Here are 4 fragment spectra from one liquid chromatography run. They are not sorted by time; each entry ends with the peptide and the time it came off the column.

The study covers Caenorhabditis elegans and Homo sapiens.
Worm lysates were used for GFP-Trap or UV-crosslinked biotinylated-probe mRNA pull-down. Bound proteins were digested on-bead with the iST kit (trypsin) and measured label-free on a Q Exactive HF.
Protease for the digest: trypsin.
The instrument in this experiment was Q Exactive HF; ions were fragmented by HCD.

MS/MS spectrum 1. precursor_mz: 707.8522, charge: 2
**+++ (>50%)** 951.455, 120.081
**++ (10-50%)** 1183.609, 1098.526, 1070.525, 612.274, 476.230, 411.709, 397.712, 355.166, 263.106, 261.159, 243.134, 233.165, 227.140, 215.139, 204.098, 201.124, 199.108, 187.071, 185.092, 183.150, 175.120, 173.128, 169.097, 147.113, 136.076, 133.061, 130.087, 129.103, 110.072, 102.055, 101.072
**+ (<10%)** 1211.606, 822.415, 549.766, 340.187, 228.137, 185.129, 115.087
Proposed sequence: DRPENPIEFLAN (99%)
Peak annotations: y1 +N 133.061; y2 +A 204.098; b5 612.274; b6²⁺ +P 355.166; b7 +I 822.415; b7²⁺ 411.709; b8 +E 951.455; b8²⁺ 476.230; b9 +F 1098.526; b9²⁺ 549.766; b10 +L 1211.606; y2-NH3 187.071; a9 1070.525; a10 1183.609; int. LA 185.129; int. IE-CO 215.139; int. FL-CO 233.165; int. IE 243.134; int. FL 261.159; int. PIE 340.187; immonium E 102.055; immonium F 120.081
Eluted at 135.5 min

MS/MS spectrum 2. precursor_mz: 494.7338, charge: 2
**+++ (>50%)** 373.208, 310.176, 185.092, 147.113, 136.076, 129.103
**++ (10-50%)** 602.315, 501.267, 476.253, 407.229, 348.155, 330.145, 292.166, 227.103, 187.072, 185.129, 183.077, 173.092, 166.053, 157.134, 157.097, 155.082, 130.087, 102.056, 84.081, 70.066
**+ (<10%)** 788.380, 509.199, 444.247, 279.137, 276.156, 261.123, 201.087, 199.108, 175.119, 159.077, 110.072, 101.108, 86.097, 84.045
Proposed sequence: EAGETGAPEK (99%)
Peak annotations: y1 +K 147.113; y2 +E 276.156; y3 +P 373.208; y4 +A 444.247; y5 +G 501.267; y6 +T 602.315; y8 +GE 788.380; b2 +EA 201.087; y1-H2O 129.103; y1-NH3 130.087; b2-H2O 183.077; a1 102.056; a2 173.092; immonium P 70.066; immonium E-H2O 84.045; immonium K-NH3 84.081; immonium K 101.108
Eluted at 10.8 min

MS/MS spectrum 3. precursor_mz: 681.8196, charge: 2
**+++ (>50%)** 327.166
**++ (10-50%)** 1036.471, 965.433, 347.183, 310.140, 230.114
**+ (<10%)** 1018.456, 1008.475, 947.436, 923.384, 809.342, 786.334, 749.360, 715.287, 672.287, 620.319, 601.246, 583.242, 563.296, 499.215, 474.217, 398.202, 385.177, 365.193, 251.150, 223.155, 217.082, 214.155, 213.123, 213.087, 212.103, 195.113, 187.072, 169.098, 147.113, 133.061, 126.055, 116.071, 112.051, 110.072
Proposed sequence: HINPTGETDAPPN (99%)
Peak annotations: y1 +N 133.061; y2 +P 230.114; y3 +P 327.166; y4 +A 398.202; b2 +HI 251.150; b3 +N 365.193; b5 +PT 563.296; b6 +G 620.319; b7 +E 749.360; b9 +TD 965.433; b10 +A 1036.471; y2-H2O 212.103; y2-NH3 213.087; y3-NH3 310.140; b3-H2O 347.183; b9-H2O²⁺ 474.217; b10-H2O 1018.456; a2 223.155; a10 1008.475; int. AP 169.098; int. GE 187.072; int. PP 195.113; int. TD 217.082; int. PTGETD 601.246; immonium H 110.072
Eluted at 39.2 min

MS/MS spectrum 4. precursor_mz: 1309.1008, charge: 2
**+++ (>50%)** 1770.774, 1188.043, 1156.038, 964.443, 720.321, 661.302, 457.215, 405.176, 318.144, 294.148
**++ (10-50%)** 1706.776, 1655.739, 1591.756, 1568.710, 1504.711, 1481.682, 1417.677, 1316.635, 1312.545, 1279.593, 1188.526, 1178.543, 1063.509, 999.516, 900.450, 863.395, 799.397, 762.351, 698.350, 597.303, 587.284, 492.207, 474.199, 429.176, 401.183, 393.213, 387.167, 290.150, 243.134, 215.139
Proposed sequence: IEPGYSSIDSSTTTDVTTTGFYM(ox)K (99%)
Peak annotations: y2 +M(ox)K 294.148; y3 +Y 457.215; y5 +GF 661.302; y6 +T 762.351; y7 +T 863.395; y8 +T 964.443; y9 +V 1063.509; y10 +D 1178.543; y11 +T 1279.593; y13 +TT 1481.682; y14 +S 1568.710; y15 +S 1655.739; y16 +D 1770.774; y22²⁺ 1188.043; b2 +IE 243.134; y3-CH4SO 393.213; y5-CH4SO 597.303; y6-CH4SO 698.350; y7-CH4SO 799.397; y8-CH4SO 900.450; y9-CH4SO 999.516; y12-CH4SO 1316.635; y13-CH4SO 1417.677; y14-CH4SO 1504.711; y15-CH4SO 1591.756; y16-CH4SO 1706.776; y22-CH4SO²⁺ 1156.038; a2 215.139; int. PGY 318.144; int. PGYS 405.176; int. PGYSS 492.207
Eluted at 114.3 min